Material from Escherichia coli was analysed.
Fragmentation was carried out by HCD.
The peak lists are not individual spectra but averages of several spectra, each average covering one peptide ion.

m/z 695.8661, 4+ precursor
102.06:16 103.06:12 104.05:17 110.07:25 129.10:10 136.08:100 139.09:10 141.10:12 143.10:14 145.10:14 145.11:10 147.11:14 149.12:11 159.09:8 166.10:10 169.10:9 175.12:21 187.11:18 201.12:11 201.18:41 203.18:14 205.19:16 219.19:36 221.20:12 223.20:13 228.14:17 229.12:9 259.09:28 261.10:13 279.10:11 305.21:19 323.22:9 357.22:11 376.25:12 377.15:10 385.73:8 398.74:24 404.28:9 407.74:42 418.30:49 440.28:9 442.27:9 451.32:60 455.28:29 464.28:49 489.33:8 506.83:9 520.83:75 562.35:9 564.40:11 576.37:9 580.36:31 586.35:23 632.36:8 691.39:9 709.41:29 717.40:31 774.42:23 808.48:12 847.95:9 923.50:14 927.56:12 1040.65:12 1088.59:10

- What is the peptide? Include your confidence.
  [iTRAQ8plex]-ALSHTLLMFDNFYDVEEK[iTRAQ8plex] [0.99]

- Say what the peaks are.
    102.06 immonium E
  104.05 immonium M
  110.07 immonium H
  136.08 immonium Y
  201.12 LS internal
  229.12 VE internal
  259.09 EE internal
  279.10 YD internal
  305.21 tag ion
  357.22 b_4 2+
  376.25 b_1
  377.15 FDN internal
  398.74 b_5-H2O 2+
  407.74 b_5 2+
  451.32 y_1
  455.28 b_6-H2O 2+
  464.28 b_6 2+
  489.33 b_2
  520.83 b_7 2+
  562.35 y_2-H2O
  576.37 b_3
  580.36 y_2
  586.35 b_8 2+
  691.39 y_3-H2O
  709.41 y_3
  717.40 b_10 2+
  774.42 b_11 2+
  808.48 y_4
  847.95 b_12 2+
  923.50 y_5
  927.56 b_6
  1040.65 b_7